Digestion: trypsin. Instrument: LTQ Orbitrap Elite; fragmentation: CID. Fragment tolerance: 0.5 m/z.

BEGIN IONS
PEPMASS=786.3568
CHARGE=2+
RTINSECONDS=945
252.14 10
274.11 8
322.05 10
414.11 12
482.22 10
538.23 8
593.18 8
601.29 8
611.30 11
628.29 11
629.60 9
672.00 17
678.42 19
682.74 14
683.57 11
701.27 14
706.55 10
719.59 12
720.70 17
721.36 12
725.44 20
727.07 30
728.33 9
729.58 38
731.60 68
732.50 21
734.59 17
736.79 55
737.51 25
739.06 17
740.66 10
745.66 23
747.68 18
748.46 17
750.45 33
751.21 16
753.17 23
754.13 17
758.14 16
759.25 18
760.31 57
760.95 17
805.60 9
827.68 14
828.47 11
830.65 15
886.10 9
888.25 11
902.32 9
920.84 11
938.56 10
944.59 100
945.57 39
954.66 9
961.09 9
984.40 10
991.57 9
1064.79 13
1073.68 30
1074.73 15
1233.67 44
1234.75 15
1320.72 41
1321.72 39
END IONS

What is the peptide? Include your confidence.
NHSC(+57.02)EPC(+57.02)QTLAVR
Chance of being right: 99%

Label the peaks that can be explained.
252.14 = b2, 482.22 = b4-NH3, 611.30 = b5-NH3, 628.29 = b5, 725.44 = b6, 729.58 = y12^2, 944.59 = y8, 945.57 = y8 M+1, 1073.68 = y9, 1074.73 = y9 M+1, 1233.67 = y10, 1234.75 = y10 M+1, 1320.72 = y11, 1321.72 = y11 M+1

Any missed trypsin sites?
No missed sites.